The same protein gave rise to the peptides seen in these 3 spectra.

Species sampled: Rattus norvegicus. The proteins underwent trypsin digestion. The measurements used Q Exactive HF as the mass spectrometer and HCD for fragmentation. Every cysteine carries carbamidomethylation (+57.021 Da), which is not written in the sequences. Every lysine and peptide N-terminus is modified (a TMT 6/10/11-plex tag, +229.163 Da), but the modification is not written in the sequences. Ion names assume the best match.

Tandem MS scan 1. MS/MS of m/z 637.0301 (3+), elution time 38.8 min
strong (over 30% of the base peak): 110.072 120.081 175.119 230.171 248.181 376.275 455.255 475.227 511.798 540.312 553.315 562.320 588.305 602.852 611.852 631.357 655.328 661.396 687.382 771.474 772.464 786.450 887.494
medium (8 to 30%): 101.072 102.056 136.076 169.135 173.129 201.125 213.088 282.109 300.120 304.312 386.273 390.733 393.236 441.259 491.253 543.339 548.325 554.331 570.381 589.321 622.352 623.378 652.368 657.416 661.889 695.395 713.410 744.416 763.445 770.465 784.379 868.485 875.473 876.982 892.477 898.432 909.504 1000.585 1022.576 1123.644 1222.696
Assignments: 175.119: y1+; 475.227: y4+; 588.305: y5+; 687.382: y6+; 786.450: y7+; 887.494: y8+; 1000.585: y9+; 386.273: b1+; 390.733: b5++; 909.504: b6+; 455.255: b6++; 1022.576: b7+; 511.798: b7++; 1123.644: b8+; 562.320: b8++; 1222.696: b9+; 611.852: b9++; 661.396: b10++; 892.477: b6-NH3+; 553.315: b8-H2O++; 602.852: b9-H2O++; 631.357: p-NH3+++; 173.129: internal TV-CO; 201.125: internal TV; 101.072: Q immonium; 102.056: E immonium; 230.171: cleaved tag
Possible peptides:
- RPAPEELTVVLGQDR: very high

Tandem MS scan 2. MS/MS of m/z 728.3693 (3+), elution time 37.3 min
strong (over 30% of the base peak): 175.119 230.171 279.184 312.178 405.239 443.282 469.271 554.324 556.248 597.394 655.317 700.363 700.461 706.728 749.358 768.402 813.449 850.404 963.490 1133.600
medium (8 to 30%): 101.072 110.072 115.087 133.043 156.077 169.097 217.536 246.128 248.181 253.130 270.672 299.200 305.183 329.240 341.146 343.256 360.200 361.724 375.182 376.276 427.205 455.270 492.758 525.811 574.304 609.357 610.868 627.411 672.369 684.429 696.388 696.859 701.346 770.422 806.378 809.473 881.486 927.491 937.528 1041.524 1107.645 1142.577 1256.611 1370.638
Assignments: 175.119: y1+; 312.178: y2+; 427.205: y3+; 556.248: y4+; 655.317: y5+; 768.402: y6+; 881.486: y7+; 1256.611: y11+; 1370.638: y12+; 329.240: b1+; 443.282: b2+; 700.363: b4+; 813.449: b5+; 927.491: b6+; 1041.524: b8+; 1142.577: b9+; 672.369: a4+; 110.072: H immonium; 133.043: C(cam) immonium; 230.171: cleaved tag
Possible peptides:
- VNPCLNGGTCLLVEDHR: very high

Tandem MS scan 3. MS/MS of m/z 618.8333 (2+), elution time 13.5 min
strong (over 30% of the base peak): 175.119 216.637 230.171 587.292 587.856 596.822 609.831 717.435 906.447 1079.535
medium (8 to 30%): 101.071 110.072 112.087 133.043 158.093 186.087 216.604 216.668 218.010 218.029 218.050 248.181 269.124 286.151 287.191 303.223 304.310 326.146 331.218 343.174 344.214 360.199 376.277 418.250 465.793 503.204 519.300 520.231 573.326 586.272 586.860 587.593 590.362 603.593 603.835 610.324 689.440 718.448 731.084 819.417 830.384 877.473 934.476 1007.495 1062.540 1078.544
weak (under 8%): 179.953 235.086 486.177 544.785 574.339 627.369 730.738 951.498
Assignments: 175.119: y1+; 360.199: y3+; 520.231: y4+; 819.417: y7+; 906.447: y8+; 331.218: b1+; 418.250: b2+; 519.300: b3+; 717.435: b5+; 877.473: b6+; 1062.540: b8+; 158.093: y1-NH3+; 286.151: y2-NH3+; 343.174: y3-NH3+; 503.204: y4-NH3+; 303.223: a1+; 689.440: a5+; 609.831: p-H2O++; 610.324: p-NH3++; 101.071: Q immonium; 112.087: R-NH3 immonium; 133.043: C(cam) immonium; 230.171: cleaved tag
Possible peptides:
- TSTVVCGQR: very high

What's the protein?
Coagulation factor XII (F12, D3ZTE0).

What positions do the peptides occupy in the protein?
VNPCLNGGTCLLVEDHR (179-195), TSTVVCGQR (335-343), RPAPEELTVVLGQDR (398-412).

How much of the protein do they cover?
7% (41 of 595 residues).